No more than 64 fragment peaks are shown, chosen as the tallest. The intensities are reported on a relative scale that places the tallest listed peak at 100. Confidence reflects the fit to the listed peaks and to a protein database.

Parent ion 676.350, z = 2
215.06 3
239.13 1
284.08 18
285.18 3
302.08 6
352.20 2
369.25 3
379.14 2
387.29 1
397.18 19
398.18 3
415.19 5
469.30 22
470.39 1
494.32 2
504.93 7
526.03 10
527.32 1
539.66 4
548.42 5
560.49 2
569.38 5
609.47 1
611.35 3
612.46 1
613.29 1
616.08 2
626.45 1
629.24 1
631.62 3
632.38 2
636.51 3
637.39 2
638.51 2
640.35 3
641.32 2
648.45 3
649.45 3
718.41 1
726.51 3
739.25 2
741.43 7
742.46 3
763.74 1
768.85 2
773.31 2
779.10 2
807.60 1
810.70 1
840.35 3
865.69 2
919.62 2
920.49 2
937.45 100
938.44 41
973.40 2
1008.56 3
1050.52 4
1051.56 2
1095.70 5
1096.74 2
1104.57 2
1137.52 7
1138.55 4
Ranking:
1. DVSLPVSQFMTK | 99%
Mods: none; Calculated mass: 1350.6853 Da; Matched intensity: 73%; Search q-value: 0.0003; From protein: Inosine-5'-monophosphate dehydrogenase (TCDM_09871, V5BDG8); Measured neutral mass: 1350.685 Da
Ion assignments: 937.45 [y8], 938.44 [y8 iso1], 469.30 [y8^2+], 397.18 [b4-18], 284.08 [b3-18], 526.03 [y9^2+], 1137.52 [y10], 741.43 [y6], 302.08 [b3], 569.38 [y10^2+], 415.19 [b4], 1138.55 [y10 iso1], 1050.52 [y9], 611.35 [b6], 742.46 [y6 iso1], 840.35 [y7], 215.06 [b2], 1104.57 [b10], 379.14 [y3], 1051.56 [y9 iso1], 612.46 [b6 iso1]

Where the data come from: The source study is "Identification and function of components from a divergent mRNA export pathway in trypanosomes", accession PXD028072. The analysed material came from Trypanosoma cruzi Dm28c. Sample conditions: strain: Dm28c; treatment: pull-down bait TcSub2. The digest was prepared with trypsin. Mass spectrometer: LTQ Orbitrap XL ETD. The fragment scans are low resolution (about ±0.5 m/z).